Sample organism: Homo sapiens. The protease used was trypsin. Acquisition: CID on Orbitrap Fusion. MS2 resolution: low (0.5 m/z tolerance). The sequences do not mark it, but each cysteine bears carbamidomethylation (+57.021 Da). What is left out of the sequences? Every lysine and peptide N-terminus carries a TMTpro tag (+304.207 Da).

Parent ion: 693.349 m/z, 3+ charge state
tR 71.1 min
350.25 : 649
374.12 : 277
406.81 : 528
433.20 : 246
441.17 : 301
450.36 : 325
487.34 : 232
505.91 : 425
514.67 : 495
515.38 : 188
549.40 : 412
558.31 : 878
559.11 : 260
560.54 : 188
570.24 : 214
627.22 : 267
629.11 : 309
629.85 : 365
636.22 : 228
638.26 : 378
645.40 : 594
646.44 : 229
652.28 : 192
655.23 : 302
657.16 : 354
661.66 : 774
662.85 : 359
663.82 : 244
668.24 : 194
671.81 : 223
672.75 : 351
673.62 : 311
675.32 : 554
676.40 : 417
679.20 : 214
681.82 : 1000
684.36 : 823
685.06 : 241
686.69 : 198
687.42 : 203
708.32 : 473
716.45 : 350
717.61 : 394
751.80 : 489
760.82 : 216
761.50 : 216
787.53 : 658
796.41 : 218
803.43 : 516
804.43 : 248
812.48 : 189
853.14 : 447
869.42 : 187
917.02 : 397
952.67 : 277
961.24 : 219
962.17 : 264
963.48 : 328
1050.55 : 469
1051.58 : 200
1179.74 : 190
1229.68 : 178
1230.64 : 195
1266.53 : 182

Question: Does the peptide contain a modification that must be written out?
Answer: The answer is no.

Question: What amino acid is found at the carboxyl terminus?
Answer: Arginine [R].

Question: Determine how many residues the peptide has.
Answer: A total of 16 residues.

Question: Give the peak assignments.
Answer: y3 +QAR (374.12), y4 +L (487.34), y5 +A (558.31), y6 +S (645.40), y7 +A (716.45), y8 +S (803.43), y9 +C (963.48), y10 +S (1050.55), y11 +E (1179.74), y12 +S (1266.53), b1 +Q (433.20), b2 +H (570.24), b3^2 +E (350.25), b4 +L (812.48), b4^2 (406.81), b5^2 +S (450.36), b8^2 +ESC (638.26), b9^2 +S (681.82), b10^2 +A (717.61), b11^2 +S (760.82), b12^2 +A (796.41), b13^2 +L (853.14), b14^2 +Q (917.02), b15^2 +A (952.67), parent-H2O^3 (687.42), y5 13C (559.11), y6 13C (646.44), y8 13C (804.43), y10 13C (1051.58)

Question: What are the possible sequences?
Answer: QHELSESCSASALQAR
Estimated confidence: 99%

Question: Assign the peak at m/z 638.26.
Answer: It is b8^2 at m/z 638.26: the first 8 residues (QHELSESC), charge 2+.